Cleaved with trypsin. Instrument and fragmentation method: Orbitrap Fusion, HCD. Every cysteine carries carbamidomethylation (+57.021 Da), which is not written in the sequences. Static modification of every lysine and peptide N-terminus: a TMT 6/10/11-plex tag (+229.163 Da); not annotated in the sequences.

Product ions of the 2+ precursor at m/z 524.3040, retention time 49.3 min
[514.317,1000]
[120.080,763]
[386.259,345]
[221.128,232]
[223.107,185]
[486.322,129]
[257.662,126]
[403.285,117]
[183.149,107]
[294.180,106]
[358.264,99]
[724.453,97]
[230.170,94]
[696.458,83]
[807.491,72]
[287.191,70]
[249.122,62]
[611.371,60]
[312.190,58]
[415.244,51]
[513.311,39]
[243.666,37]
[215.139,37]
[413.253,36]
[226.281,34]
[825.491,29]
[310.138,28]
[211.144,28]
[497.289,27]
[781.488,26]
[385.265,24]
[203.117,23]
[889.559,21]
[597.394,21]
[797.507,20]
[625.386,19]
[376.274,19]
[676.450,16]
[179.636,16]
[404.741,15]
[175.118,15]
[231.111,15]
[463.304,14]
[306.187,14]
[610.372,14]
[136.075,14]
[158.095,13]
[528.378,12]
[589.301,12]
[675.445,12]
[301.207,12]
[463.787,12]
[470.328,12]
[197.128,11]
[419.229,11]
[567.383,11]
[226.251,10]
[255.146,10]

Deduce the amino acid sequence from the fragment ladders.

Precursor m/z = 524.3040, charge = 2+, neutral mass = 1046.593 Da.

With a proton (1.007) as the starting point, the b ladder from the N-terminus reads:
b1 287.191: +286.184 = G with the terminal +229.16
b2 386.259: +99.068 = V
b3 514.317: +128.058 = Q
b4 611.371: +97.054 = P
b5 724.453: +113.082 = L/I
What remains between the final b ion and the whole peptide (MH+, less water)? 305.14 = a gap, not read here

That gives GVQPL[305.14 Da]; these steps do not settle the rest. Mass does not tell L from I, so L stands for either.

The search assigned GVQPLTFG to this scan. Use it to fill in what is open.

TFG accounts for the 305.14 gap (calc. 305.138).
Total: 1046.596 Da calculated, 1046.593 Da from the precursor.

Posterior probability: 99%
Marked peaks: [(223.107, "y2"), (287.191, "b1"), (386.259, "b2"), (514.317, "b3"), (611.371, "b4"), (724.453, "b5"), (419.229, "y4-H2O"), (497.289, "b3-NH3"), (807.491, "b6-H2O"), (358.264, "a2"), (486.322, "a3"), (696.458, "a5"), (183.149, "internal-PL-CO"), (197.128, "internal-LT-H2O"), (211.144, "internal-PL"), (215.139, "internal-LT"), (221.128, "internal-TF-CO"), (231.111, "internal-TF-H2O"), (249.122, "internal-TF"), (294.180, "internal-PLT-H2O"), (312.190, "internal-PLT"), (120.080, "immonium F"), (230.170, "tag ion")]